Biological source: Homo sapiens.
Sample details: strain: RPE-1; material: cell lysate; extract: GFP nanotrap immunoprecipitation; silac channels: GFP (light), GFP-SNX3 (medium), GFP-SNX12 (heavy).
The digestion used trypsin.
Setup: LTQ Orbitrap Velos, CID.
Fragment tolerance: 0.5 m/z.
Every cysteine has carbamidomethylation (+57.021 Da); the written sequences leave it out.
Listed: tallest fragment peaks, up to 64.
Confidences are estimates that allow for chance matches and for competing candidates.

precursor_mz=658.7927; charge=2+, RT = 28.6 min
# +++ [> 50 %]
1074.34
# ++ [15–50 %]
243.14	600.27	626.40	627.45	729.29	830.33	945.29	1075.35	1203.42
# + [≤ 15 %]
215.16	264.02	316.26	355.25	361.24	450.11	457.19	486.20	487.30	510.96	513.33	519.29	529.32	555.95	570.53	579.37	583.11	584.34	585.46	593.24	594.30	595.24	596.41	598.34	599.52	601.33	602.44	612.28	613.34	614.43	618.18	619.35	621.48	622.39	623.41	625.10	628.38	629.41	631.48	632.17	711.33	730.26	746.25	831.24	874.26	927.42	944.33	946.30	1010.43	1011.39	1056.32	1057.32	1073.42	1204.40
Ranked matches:
#1 IEEDTENMAEK[+8.0142] (confidence 99%)
Modifications: a heavy SILAC label on K11
Theoretical neutral mass: 1315.5693 Da
Intensity explained: 55%
Backbone bonds with an ion: 8 of 10
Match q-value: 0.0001
Protein: Vacuolar protein sorting-associated protein 37B (VPS37B, Q9H9H4)
Location: 117-127
Organism: Homo sapiens
Precursor neutral mass: 1315.571 Da
Fragment matches: y3 at 355.25, y4 at 486.20, y5 at 600.27, y6 at 729.29, y7 at 830.33, y8 at 945.29, y9 at 1074.34, y10 at 1203.42, b2 at 243.14, y6-H2O at 711.33, y8-H2O at 927.42, y9-H2O at 1056.32, y10-H2O 2+ at 593.24, b8-H2O at 944.33, a2 at 215.16, y5 isotope at 601.33, y6 isotope at 730.26, y8 isotope at 946.30, y9-H2O isotope at 1057.32, y9 isotope at 1075.35, y10 isotope at 1204.40